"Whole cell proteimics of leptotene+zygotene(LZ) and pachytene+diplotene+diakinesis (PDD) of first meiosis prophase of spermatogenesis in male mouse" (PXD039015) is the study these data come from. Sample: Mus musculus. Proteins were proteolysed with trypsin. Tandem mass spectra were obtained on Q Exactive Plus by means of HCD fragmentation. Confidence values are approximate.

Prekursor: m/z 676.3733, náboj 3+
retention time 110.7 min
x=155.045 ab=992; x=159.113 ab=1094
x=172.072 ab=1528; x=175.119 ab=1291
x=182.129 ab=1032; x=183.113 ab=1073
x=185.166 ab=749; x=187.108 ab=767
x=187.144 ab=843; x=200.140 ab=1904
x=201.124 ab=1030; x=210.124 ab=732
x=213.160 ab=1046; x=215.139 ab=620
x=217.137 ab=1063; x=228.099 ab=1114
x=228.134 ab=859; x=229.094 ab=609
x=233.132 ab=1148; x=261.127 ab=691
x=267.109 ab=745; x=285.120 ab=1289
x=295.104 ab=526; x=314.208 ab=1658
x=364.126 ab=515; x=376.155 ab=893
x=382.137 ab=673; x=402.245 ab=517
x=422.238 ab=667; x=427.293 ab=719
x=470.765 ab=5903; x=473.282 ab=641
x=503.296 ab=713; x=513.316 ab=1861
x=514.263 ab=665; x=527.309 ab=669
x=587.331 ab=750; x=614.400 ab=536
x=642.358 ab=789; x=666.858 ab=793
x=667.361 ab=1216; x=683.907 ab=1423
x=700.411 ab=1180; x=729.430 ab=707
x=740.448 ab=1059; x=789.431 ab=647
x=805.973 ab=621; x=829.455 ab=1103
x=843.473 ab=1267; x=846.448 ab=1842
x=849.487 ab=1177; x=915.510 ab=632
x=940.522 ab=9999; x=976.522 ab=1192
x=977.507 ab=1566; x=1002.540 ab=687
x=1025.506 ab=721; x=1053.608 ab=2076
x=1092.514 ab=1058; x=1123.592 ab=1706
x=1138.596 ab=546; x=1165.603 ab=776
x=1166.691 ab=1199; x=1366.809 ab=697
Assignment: GNGTSMISLIIPPKDQISR (confidence 0.99)
Elemental formula: C87H151N25O28S
Mass error: +4.9 ppm
Bond coverage: 12 of 18
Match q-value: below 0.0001
From protein: Eukaryotic peptide chain release factor subunit 1 (Etf1, Q8BWY3)
Taxon: Mus musculus
Precursor neutral mass: 2026.098 Da
Assignments:
x=155.045 ab=992 ion=b2-NH3; x=159.113 ab=1094 ion=n/a
x=172.072 ab=1528 ion=b2; x=175.119 ab=1291 ion=y1
x=182.129 ab=1032 ion=n/a; x=183.113 ab=1073 ion=internal-IS-H2O
x=185.166 ab=749 ion=n/a; x=187.108 ab=767 ion=n/a
x=187.144 ab=843 ion=n/a; x=200.140 ab=1904 ion=n/a
x=201.124 ab=1030 ion=internal-IS; x=210.124 ab=732 ion=n/a
x=213.160 ab=1046 ion=n/a; x=215.139 ab=620 ion=n/a
x=217.137 ab=1063 ion=n/a; x=228.099 ab=1114 ion=n/a
x=228.134 ab=859 ion=n/a; x=229.094 ab=609 ion=b3
x=233.132 ab=1148 ion=n/a; x=261.127 ab=691 ion=n/a
x=267.109 ab=745 ion=n/a; x=285.120 ab=1289 ion=n/a
x=295.104 ab=526 ion=n/a; x=314.208 ab=1658 ion=internal-ISL
x=364.126 ab=515 ion=n/a; x=376.155 ab=893 ion=n/a
x=382.137 ab=673 ion=n/a; x=402.245 ab=517 ion=n/a
x=422.238 ab=667 ion=y7(2+); x=427.293 ab=719 ion=internal-ISLI
x=470.765 ab=5903 ion=y8(2+); x=473.282 ab=641 ion=n/a
x=503.296 ab=713 ion=y4; x=513.316 ab=1861 ion=n/a
x=514.263 ab=665 ion=n/a; x=527.309 ab=669 ion=y9(2+)
x=587.331 ab=750 ion=n/a; x=614.400 ab=536 ion=n/a
x=642.358 ab=789 ion=n/a; x=666.858 ab=793 ion=n/a
x=667.361 ab=1216 ion=n/a; x=683.907 ab=1423 ion=y12(2+)
x=700.411 ab=1180 ion=n/a; x=729.430 ab=707 ion=n/a
x=740.448 ab=1059 ion=y13(2+); x=789.431 ab=647 ion=n/a
x=805.973 ab=621 ion=y14(2+); x=829.455 ab=1103 ion=n/a
x=843.473 ab=1267 ion=y7; x=846.448 ab=1842 ion=n/a
x=849.487 ab=1177 ion=y15(2+); x=915.510 ab=632 ion=n/a
x=940.522 ab=9999 ion=y8; x=976.522 ab=1192 ion=n/a
x=977.507 ab=1566 ion=n/a; x=1002.540 ab=687 ion=n/a
x=1025.506 ab=721 ion=n/a; x=1053.608 ab=2076 ion=y9
x=1092.514 ab=1058 ion=n/a; x=1123.592 ab=1706 ion=n/a
x=1138.596 ab=546 ion=n/a; x=1165.603 ab=776 ion=n/a
x=1166.691 ab=1199 ion=y10; x=1366.809 ab=697 ion=y12